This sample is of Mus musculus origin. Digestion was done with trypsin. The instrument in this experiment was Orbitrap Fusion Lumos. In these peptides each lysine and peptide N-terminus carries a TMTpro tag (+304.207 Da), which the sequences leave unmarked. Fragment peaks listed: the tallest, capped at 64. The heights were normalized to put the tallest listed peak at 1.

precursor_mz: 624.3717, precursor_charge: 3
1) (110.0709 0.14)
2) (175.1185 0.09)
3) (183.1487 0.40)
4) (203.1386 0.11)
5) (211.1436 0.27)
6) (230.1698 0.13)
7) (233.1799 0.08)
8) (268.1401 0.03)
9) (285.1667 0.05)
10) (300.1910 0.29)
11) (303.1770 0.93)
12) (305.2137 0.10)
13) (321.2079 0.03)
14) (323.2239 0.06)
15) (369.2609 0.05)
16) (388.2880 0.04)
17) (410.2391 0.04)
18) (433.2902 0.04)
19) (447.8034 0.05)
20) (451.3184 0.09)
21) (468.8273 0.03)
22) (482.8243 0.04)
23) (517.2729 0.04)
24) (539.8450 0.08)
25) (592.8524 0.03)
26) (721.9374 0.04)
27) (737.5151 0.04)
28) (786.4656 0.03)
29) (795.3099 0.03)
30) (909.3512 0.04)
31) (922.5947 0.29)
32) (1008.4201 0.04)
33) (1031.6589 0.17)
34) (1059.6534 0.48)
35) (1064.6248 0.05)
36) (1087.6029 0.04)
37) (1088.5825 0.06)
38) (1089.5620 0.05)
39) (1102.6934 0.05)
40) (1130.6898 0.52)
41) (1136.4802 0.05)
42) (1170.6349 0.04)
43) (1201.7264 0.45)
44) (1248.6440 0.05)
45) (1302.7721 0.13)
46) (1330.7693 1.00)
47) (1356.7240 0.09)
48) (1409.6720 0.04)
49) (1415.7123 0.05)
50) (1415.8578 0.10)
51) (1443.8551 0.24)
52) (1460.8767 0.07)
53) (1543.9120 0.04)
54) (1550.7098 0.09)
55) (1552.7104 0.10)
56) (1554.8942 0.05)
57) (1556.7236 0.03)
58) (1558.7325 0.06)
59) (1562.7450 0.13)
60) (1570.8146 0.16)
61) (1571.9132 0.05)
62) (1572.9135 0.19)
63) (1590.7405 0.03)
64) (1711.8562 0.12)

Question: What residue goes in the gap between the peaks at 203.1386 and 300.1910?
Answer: Observed difference: 97.0524. Matching residue: proline (P). Residue mass: 97.0528.

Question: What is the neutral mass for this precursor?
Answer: Neutral mass = 3 × (m/z − 1.00728) = 1870.093 Da.

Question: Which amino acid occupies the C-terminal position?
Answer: A = alanine.

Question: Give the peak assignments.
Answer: 203.1386 y2 +LA | 300.1910 y3 +P | 737.5151 b1 +K | 369.2609 b1++ | 922.5947 b3 +GQ | 1059.6534 b4 +H | 1130.6898 b5 +A | 1201.7264 b6 +A | 1330.7693 b7 +E | 1443.8551 b8 +I | 1571.9132 b9 +Q | 786.4656 b9++ | 410.2391 y4-H2O | 592.8524 b6-NH3++ | 1554.8942 b9-NH3 | 1031.6589 a4 | 1102.6934 a5 | 1302.7721 a7 | 1415.8578 a8 | 1543.9120 a9 | 183.1487 int(PL-CO) | 211.1436 int(PL) | 110.0709 H immonium | 305.2137 intact tag

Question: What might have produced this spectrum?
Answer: KGQHAAEIQPLA - very strong, 99%

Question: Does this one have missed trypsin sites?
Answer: Number missed: 1, directly after K1.

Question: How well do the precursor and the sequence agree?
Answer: Using the theoretical m/z of 624.3713, one obtains an error of +0.6 ppm.

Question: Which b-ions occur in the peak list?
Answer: b1, b3, b4, b5, b6, b7, b8 and b9.

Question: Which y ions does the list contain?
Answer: y2 and y3.